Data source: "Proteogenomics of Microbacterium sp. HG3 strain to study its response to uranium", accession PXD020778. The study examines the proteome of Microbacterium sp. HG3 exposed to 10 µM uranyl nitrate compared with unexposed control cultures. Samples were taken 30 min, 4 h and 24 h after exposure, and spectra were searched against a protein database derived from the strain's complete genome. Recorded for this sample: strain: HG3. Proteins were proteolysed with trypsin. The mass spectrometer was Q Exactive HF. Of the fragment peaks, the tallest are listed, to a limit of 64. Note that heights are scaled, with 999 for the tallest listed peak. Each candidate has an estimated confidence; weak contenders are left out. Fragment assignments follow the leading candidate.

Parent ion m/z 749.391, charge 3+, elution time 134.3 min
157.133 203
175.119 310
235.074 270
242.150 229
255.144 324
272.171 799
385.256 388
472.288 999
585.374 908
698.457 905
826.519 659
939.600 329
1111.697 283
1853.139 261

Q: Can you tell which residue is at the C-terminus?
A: Arginine, symbol R.

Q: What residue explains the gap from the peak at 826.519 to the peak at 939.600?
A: A residue mass of 113.084, that of leucine or isoleucine (L/I), matches the observed gap of 113.081.

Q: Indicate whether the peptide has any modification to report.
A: Reportable modification: yes; oxidation on M2.

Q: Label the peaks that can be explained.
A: y1 +R (175.119); y2 +P (272.171); y3 +L (385.256); y4 +S (472.288); y5 +L (585.374); y6 +L (698.457); y7 +Q (826.519); y8 +L (939.600); y10 +TA (1111.697); b2 +SM[+15.9949] (235.074); y2-NH3 (255.144); internal LQ (242.150)

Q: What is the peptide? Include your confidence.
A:
  SM[+15.9949]SVDEIDLETALQLLSLPR (99%)

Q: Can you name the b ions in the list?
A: b2.

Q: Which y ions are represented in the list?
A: y1, y2, y3, y4, y5, y6, y7, y8 and y10.